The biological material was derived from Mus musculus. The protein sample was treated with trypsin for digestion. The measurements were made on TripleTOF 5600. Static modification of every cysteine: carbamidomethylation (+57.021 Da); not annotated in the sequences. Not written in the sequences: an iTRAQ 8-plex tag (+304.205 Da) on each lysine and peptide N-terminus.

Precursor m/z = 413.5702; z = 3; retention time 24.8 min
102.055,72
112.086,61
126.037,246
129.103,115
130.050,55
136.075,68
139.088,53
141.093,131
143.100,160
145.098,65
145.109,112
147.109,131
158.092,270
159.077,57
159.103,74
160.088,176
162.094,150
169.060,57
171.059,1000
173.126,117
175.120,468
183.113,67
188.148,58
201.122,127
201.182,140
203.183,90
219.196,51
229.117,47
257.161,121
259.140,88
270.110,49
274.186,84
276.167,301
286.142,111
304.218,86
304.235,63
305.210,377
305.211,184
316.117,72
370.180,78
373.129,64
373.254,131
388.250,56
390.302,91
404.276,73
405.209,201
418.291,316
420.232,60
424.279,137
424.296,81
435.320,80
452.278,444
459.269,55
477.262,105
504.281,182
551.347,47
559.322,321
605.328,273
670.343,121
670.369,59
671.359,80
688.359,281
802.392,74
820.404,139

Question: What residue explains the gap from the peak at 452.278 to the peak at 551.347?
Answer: Observed 99.069, residue mass 99.068, matched to valine (V).

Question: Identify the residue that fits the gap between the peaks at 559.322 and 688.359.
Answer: Gap: 129.037 | Match: glutamate (E) | Residue mass: 129.043

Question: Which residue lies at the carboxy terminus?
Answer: Arginine [R].

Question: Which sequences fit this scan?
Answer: FVEGEVVR
Reliability: 0.99

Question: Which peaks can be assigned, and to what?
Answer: 102.055 -> imm. E, 112.086 -> imm. R-NH3, 158.092 -> y1-NH3, 175.120 -> y1, 257.161 -> y2-NH3, 274.186 -> y2, 305.211 -> cleaved tag, 373.254 -> y3, 424.279 -> a1, 452.278 -> b1, 551.347 -> b2, 559.322 -> y5, 670.343 -> y6-H2O, 688.359 -> y6

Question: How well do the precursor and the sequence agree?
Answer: Calculation gives m/z 413.5731, hence an error of -6.9 ppm.

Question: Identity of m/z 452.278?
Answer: The ion observed at m/z 452.278 is b1. It represents the first residue (F), charge 1+.

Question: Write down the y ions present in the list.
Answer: y1, y2, y3, y5 and y6.